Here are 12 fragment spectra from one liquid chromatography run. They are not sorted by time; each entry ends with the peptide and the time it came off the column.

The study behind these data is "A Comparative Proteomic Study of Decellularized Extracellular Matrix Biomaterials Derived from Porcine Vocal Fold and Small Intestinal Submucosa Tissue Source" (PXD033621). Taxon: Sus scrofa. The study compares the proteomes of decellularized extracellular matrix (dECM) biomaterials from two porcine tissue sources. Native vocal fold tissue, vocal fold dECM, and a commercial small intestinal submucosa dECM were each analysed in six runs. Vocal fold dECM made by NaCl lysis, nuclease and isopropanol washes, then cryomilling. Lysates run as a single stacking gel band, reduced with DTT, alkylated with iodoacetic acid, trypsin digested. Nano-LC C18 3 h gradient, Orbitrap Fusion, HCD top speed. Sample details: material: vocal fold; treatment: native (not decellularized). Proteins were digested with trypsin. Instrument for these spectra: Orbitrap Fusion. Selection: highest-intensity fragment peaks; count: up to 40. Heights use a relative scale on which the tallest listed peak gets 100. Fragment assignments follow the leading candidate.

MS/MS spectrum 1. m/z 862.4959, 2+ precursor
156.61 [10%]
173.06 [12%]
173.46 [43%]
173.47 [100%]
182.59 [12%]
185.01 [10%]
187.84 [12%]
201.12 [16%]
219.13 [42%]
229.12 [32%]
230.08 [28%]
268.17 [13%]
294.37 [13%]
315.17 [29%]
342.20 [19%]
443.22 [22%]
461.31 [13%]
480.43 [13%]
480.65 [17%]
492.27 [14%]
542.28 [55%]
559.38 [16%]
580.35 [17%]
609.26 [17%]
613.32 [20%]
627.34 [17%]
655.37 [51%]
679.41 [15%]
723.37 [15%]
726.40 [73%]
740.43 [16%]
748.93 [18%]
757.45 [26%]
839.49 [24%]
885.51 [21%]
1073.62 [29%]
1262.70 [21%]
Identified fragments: y2 +SL (219.13); y8 (757.45); y9 +Q (885.51); b2 +VE (229.12); b3 +I (342.20); b5 +EA (542.28); b6 +I (655.37); b7 +A (726.40); b8 +I (839.49); a2 (201.12); int GPL (268.17); int EIEA (443.22)
Top candidate: VEIEAIAIQGPLVTASL [very high]
RT (min): 134.7

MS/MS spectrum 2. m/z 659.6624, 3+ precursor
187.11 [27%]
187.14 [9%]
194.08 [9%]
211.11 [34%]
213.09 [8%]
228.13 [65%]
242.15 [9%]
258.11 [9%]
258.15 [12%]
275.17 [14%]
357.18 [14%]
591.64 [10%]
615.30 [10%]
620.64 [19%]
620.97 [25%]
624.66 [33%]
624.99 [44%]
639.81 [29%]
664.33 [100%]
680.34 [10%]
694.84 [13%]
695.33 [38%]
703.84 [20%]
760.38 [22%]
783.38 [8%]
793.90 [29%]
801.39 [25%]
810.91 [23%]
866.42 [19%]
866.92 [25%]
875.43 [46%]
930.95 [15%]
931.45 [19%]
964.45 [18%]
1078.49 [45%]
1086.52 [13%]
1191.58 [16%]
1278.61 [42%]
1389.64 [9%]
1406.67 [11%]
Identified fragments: y2 +QK (275.17); y5 +PYE (664.33); y6 +H (801.39); y7 +Y (964.45); y8 +N (1078.49); y9 +I (1191.58); y10 +S (1278.61); y10 2+ (639.81); y11 +Q (1406.67); y11 2+ (703.84); y12 2+ +L (760.38); y13 2+ +T (810.91); y14 2+ +E (875.43); b2 +VQ (228.13); b3 +E (357.18); y2-NH3 (258.15); y6-H2O (783.38); y11-NH3 (1389.64); y11-H2O 2+ (694.84); y11-NH3 2+ (695.33); y14-H2O 2+ (866.42); y14-NH3 2+ (866.92); y15-NH3 2+ (930.95); b2-NH3 (211.11); int LQ (242.15); int QE (258.11); y15-NH3 2+ iso1 (931.45)
Top candidate: VQETLQSINYHPYEQK [very high]
RT (min): 46.5

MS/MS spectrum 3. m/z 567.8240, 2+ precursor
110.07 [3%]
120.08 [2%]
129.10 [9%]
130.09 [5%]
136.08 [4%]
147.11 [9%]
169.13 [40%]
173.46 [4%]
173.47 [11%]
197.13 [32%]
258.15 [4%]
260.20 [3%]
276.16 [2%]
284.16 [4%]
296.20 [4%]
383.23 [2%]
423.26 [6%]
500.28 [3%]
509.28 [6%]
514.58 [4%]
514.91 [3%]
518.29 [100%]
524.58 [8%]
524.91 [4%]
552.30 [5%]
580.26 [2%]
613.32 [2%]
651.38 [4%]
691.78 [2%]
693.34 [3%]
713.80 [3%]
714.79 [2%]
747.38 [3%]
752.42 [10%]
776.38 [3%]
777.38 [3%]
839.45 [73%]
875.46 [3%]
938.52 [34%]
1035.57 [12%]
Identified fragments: y1 +K (147.11); y2 +L (260.20); y3 +Y (423.26); y4 +E (552.30); y5 +V (651.38); y6 +T (752.42); y7 +S (839.45); y8 +V (938.52); y9 +P (1035.57); y9 2+ (518.29); b2 +VP (197.13); b3 +V (296.20); b4 +S (383.23); y1-H2O (129.10); y1-NH3 (130.09); y9-H2O 2+ (509.28); a2 (169.13); int PVS (284.16); imm Y (136.08)
Top candidate: VPVSTVEYLK [very high]
RT (min): 50.0

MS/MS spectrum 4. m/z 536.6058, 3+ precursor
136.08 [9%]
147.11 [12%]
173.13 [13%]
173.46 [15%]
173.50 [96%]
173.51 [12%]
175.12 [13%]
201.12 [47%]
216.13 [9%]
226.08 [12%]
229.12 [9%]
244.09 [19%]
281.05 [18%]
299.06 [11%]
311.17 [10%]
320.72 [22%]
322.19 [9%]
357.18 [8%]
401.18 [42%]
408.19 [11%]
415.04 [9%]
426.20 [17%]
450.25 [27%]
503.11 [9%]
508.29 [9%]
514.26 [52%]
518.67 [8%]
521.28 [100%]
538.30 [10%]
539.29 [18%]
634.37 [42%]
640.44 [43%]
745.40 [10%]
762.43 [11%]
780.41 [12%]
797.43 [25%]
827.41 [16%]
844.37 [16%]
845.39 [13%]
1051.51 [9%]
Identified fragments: y1 +R (175.12); y2 +F (322.19); y3 +Q (450.25); y4 +A (521.28); y5 +L (634.37); y6 +Q (762.43); y9 +SSD (1051.51); b2 +EN (244.09); b3 +I (357.18); y6-NH3 (745.40); b2-H2O (226.08); b4-H2O (426.20); b5-H2O (539.29)
Top candidate: ENISISSDQLAQFR [very high]
RT (min): 75.6

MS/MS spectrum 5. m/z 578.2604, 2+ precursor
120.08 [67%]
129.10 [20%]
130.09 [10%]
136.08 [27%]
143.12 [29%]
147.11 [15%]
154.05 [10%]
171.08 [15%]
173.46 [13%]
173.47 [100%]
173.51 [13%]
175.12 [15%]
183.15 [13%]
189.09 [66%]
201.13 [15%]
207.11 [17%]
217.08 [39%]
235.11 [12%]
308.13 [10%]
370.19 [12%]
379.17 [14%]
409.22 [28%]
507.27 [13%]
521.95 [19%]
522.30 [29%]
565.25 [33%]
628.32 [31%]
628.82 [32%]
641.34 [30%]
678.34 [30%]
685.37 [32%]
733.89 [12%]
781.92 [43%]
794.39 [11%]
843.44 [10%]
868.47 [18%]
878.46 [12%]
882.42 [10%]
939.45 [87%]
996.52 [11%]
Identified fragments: y1 +K (147.11); y2 +C(cm) (308.13); y3 +A (379.17); y4 +W (565.25); y5 +I (678.34); y7 +GF (882.42); y8 +G (939.45); b2 +SE (217.08); y1-H2O (129.10); y1-NH3 (130.09); a2 (189.09); imm F (120.08)
Top candidate: SEGGFIWAC(cm)K [very high]
RT (min): 72.6

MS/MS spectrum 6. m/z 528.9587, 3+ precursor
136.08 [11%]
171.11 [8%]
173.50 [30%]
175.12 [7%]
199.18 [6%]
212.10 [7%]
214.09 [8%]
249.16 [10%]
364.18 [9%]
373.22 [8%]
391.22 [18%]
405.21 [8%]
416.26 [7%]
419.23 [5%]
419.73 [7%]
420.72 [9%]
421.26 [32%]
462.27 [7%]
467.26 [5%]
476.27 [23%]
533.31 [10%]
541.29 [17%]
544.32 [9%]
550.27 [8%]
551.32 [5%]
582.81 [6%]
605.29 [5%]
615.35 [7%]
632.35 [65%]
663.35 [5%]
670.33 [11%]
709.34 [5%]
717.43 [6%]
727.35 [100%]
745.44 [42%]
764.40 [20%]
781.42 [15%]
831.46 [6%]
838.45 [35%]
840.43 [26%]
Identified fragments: y1 +R (175.12); y5 (541.29); y6 +E (670.33); y7 +G (727.35); y7 2+ (364.18); y8 +L (840.43); y8 2+ (420.72); y11 2+ +PNL (582.81); b4 (421.26); b6 +PN (632.35); b7 +L (745.44); b7 2+ (373.22); y7-H2O (709.34); int GL (171.11); int PN (212.10)
Top candidate: HGLIPNLLGEGTHAR [very high]
RT (min): 57.3

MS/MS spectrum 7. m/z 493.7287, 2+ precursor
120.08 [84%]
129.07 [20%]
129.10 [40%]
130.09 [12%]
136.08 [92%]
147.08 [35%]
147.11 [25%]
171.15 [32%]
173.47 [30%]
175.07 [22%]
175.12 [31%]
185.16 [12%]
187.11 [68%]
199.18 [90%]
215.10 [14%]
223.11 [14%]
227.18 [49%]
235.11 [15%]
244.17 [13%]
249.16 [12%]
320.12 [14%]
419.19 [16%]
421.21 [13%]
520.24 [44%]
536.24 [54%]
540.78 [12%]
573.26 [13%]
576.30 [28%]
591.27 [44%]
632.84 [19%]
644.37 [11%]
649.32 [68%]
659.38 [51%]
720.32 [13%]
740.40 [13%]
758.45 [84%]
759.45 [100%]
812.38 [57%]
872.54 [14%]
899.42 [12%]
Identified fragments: y1 +K (147.11); y3 +C(cm)I (421.21); y4 +D (536.24); y5 +L (649.32); y6 +Y (812.38); y7 +S (899.42); b2 +SS (175.07); y1-H2O (129.10); y1-NH3 (130.09); b3-H2O (320.12); a2 (147.08); imm Y (136.08)
Top candidate: SSYLDC(cm)IK [very high]
RT (min): 54.6

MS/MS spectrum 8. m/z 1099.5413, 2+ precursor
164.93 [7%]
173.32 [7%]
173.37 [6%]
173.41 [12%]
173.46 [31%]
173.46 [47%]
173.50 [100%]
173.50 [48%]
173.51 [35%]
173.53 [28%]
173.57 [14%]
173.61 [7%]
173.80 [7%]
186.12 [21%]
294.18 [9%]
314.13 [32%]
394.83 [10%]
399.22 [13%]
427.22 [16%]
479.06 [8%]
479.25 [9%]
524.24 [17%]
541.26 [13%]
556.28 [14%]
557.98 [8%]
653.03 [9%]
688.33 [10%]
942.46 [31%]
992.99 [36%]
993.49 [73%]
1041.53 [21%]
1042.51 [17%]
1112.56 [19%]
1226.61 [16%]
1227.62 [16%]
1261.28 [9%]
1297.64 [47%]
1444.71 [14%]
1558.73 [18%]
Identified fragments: y2 +FK (294.18); y4 +DF (556.28); y8 (942.46); y9 +V (1041.53); y10 +A (1112.56); y11 +N (1226.61); y12 +A (1297.64); y13 +F (1444.71); y14 +N (1558.73); y18 2+ (992.99); y19 2+ +V (1042.51); a2 (186.12); int PTD (314.13); int PTDI (427.22); int PTDIN (541.26); int PTDINF (688.33); y18 2+ iso1 (993.49); y11 iso1 (1227.62)
Top candidate: NVPTDINFANAVSDALDFFK [very high]
RT (min): 161.1

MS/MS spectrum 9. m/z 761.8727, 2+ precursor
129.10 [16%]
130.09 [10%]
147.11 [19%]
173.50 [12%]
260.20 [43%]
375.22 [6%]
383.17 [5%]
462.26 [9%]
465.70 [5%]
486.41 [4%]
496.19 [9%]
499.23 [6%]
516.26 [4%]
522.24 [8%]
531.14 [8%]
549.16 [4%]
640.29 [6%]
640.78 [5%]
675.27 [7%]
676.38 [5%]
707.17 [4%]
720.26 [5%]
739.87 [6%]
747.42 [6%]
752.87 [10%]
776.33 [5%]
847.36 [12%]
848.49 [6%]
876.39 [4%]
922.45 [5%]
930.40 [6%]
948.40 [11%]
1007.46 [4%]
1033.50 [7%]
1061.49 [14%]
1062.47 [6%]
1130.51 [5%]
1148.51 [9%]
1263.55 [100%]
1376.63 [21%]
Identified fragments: y1 +K (147.11); y2 +I (260.20); y3 +D (375.22); y4 +S (462.26); y6 +TL (676.38); y7 +A (747.42); b3 +(pyro)-QRD (383.17); b5 +YE (675.27); b6 +T (776.33); b7 +A (847.36); b8 +T (948.40); b9 +L (1061.49); b10 +S (1148.51); b11 +D (1263.55); b12 +I (1376.63); y1-H2O (129.10); y1-NH3 (130.09); b8-H2O (930.40); b8-H2O 2+ (465.70); b9-H2O 2+ (522.24); b10-H2O (1130.51); a9 (1033.50); precursor-H2O 2+ (752.87)
Top candidate: (pyro)-QRDYETATLSDIK [very high]
RT (min): 56.1

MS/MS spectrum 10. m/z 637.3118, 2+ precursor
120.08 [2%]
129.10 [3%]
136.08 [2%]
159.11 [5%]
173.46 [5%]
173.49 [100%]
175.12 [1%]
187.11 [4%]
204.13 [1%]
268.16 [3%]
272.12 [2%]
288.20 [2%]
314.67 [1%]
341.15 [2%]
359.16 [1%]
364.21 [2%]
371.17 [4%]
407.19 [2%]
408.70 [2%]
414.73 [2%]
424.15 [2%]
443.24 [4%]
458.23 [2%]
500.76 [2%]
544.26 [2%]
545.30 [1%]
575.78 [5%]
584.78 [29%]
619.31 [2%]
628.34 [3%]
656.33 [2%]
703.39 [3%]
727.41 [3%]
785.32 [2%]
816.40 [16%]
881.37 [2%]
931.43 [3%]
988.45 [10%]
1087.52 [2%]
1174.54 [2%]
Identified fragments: y2 +GK (204.13); y7 (816.40); y7 2+ (408.70); y8 +D (931.43); y9 +G (988.45); y10 +V (1087.52); y10 2+ (544.26); y11 +S (1174.54); b2 +VS (187.11); b5 +VGD (458.23); y1-H2O (129.10); b3-H2O (268.16); a2 (159.11); int VGD (272.12); int SVGD (359.16)
Top candidate: VSVGDPNSQWGK [very high]
RT (min): 36.4

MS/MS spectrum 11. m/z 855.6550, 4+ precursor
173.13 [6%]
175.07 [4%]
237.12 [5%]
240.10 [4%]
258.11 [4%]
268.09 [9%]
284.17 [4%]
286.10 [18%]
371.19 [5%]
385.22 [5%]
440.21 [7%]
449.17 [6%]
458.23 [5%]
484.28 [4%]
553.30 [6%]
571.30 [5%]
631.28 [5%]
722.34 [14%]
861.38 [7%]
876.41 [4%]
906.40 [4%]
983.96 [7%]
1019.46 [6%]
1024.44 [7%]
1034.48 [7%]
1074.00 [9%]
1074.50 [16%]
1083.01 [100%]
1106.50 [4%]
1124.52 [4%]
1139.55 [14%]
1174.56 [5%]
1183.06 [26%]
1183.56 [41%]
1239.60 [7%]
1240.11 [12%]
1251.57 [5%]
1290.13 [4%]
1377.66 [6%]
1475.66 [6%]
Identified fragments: y3 +THK (385.22); y4 +V (484.28); y7 +SC(cm)E (861.38); y8 +Y (1024.44); y10 +NL (1251.57); y12 +SH (1475.66); y14 2+ +YL (876.41); y16 2+ +SQ (983.96); y17 2+ +T (1034.48); y18 2+ +P (1083.01); y18 3+ (722.34); y19 2+ +L (1139.55); y20 2+ +S (1183.06); y21 2+ +L (1239.60); y22 2+ +T (1290.13); y18-H2O 2+ (1074.00); y18-NH3 2+ (1074.50); y20-NH3 2+ (1174.56); b3-H2O (286.10); b4-H2O (449.17); b11-H2O (1124.52); a2 (175.07); y20 2+ iso1 (1183.56); y21 2+ iso1 (1240.11)
Top candidate: DSTYSLSSTLSLPTSQYLSHNLYSC(cm)EVTHK [very high]
RT (min): 101.2

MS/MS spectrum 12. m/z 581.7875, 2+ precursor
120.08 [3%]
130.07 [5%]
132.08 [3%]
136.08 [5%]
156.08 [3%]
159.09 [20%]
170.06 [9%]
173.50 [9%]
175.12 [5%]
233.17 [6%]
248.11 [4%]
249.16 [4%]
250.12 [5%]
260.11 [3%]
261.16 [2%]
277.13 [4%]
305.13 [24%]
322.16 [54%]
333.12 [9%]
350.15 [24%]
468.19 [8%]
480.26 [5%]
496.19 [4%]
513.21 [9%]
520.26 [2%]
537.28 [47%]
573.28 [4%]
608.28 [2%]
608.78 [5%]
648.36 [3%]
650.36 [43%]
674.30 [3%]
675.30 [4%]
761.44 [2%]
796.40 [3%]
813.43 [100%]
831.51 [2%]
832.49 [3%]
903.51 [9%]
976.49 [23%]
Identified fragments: y1 +R (175.12); y4 +SAF (480.26); y5 +G (537.28); y6 +I (650.36); y7 +Y (813.43); y8 +Y (976.49); b2 +WY (350.15); b3 +Y (513.21); y5-NH3 (520.26); y7-NH3 (796.40); a2 (322.16); precursor-NH3 2+ (573.28); imm F (120.08); imm Y (136.08); imm W (159.09)
Top candidate: WYYIGSAFR [very high]
RT (min): 86.2